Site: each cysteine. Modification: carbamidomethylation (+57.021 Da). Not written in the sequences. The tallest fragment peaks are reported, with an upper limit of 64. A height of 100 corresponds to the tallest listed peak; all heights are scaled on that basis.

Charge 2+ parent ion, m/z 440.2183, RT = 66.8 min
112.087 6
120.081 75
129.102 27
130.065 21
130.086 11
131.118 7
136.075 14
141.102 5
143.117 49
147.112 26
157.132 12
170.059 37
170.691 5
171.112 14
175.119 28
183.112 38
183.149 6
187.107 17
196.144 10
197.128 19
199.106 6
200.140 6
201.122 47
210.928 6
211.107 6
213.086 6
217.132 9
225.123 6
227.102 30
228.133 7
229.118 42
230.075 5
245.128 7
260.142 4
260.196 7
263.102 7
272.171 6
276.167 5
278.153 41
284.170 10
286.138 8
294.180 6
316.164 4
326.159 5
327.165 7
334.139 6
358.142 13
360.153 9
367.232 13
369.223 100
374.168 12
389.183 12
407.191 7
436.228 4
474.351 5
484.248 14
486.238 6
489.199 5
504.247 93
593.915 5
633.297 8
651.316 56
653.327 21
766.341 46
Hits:
- LDFPEMK	0.99
Elemental formula: C40H62N8O12S | Precursor mass error: +1.4 ppm | Backbone bonds with an ion: 6 of 6 | Neutral mass: 878.422 Da
Annotated peaks:
120.081  imm F
129.102  y1-H2O+
130.086  y1-NH3+
147.112  y1+
199.106  internal-PE-CO
201.122  a2+
211.107  b2-H2O+
217.132  internal-FP-CO
227.102  internal-PE
229.118  b2+
245.128  internal-FP
260.142  y2-H2O+
263.102  internal-DF
278.153  y2+
326.159  y5++
358.142  internal-PEM
360.153  internal-DFP
374.168  internal-FPE
389.183  y3-H2O+
407.191  y3+
486.238  y4-H2O+
489.199  internal-DFPE
504.247  y4+
651.316  y5+
766.341  y6+

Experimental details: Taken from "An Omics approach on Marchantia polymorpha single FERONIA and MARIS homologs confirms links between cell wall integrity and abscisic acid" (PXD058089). This one is from Marchantia polymorpha. The study compares Marchantia polymorpha knock-down mutants of the FERONIA homolog (Mpfer-1) and the MARIS homolog (Mpmri-1) with wild-type Tak-1 and Tak-2 by transcriptomics and proteomics. It asks how these cell wall integrity components regulate defense and abscisic acid responses. Protease for the digest: trypsin. Tandem mass spectra were obtained on Q Exactive Plus by means of HCD fragmentation.